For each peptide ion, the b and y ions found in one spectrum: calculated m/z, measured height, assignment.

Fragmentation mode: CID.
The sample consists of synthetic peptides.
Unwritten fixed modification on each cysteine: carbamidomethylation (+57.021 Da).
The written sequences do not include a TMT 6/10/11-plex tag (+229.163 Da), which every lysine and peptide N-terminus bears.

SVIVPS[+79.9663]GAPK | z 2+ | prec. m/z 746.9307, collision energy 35
317.202;0.06 (b1)
376.276;0.17 (y1)
416.271;0.10 (b2)
433.223;0.02 (y6^2+)
473.328;0.44 (y2)
529.355;0.23 (b3)
539.299;0.03 (y8^2+)
544.366;0.05 (y3)
588.833;0.04 (y9^2+)
601.387;0.26 (y4)
628.423;1.00 (b4)
725.476;0.32 (b5)
768.385;0.19 (y5)
865.438;0.26 (y6)
892.474;0.02 (b6)
949.496;0.01 (b7)
964.507;0.05 (y7)
1020.533;0.15 (b8)
1077.591;0.06 (y8)
1117.586;0.04 (b9)

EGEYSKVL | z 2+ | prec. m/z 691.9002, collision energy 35
231.170;0.02 (y2)
359.213;0.15 (b1)
416.234;0.05 (b2)
545.277;0.35 (b3)
576.819;1.00 (b6^2+)
588.428;0.07 (y3)
626.353;0.78 (b7^2+)
675.460;0.16 (y4)
708.340;0.09 (b4)
795.372;0.07 (b5)
838.524;0.31 (y5)
967.566;0.05 (y6)
1024.588;0.33 (y7)
1152.630;0.02 (b6)

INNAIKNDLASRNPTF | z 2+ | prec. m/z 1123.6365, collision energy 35
343.254;0.03 (b1)
457.297;0.04 (b2)
567.781;0.01 (y10^2+)
571.340;0.08 (b3)
634.331;0.03 (y5)
642.377;0.13 (b4)
671.398;0.13 (b8^2+)
721.363;0.08 (y6)
727.940;0.04 (b9^2+)
746.409;0.04 (y11^2+)
755.461;0.15 (b5)
763.459;0.06 (b10^2+)
792.400;0.08 (y7)
802.952;0.02 (y12^2+)
806.975;0.02 (b11^2+)
838.470;0.08 (y13^2+)
885.025;0.31 (b12^2+)
895.492;0.07 (y14^2+)
905.484;1.00 (y8)
942.047;0.54 (b13^2+)
952.513;0.13 (y15^2+)
990.573;0.09 (b14^2+)
1020.511;0.09 (y9)
1041.097;0.39 (b15^2+)
1112.719;0.06 (b6)
1134.554;0.06 (y10)
1226.762;0.10 (b7)
1341.789;0.92 (b8)
1454.873;0.07 (b9)
1491.812;0.14 (y11)
1525.910;0.09 (b10)
1604.896;0.06 (y12)
1612.942;0.02 (b11)
1675.933;0.05 (y13)
1769.043;0.01 (b12)
1789.976;0.03 (y14)
1904.019;0.07 (y15)

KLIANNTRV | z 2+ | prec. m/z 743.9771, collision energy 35
274.187;0.02 (y2)
375.235;0.04 (y3)
442.820;0.04 (b4^2+)
489.278;0.04 (y4)
499.842;0.09 (b5^2+)
556.863;0.13 (b6^2+)
587.428;0.36 (b1)
603.321;0.08 (y5)
607.387;0.20 (b7^2+)
674.358;0.20 (y6)
685.438;1.00 (b8^2+)
700.512;0.25 (b2)
787.442;0.14 (y7)
813.596;0.20 (b3)
884.633;0.13 (b4)
900.526;0.30 (y8)
998.676;0.10 (b5)
1112.719;0.08 (b6)
1213.767;0.06 (b7)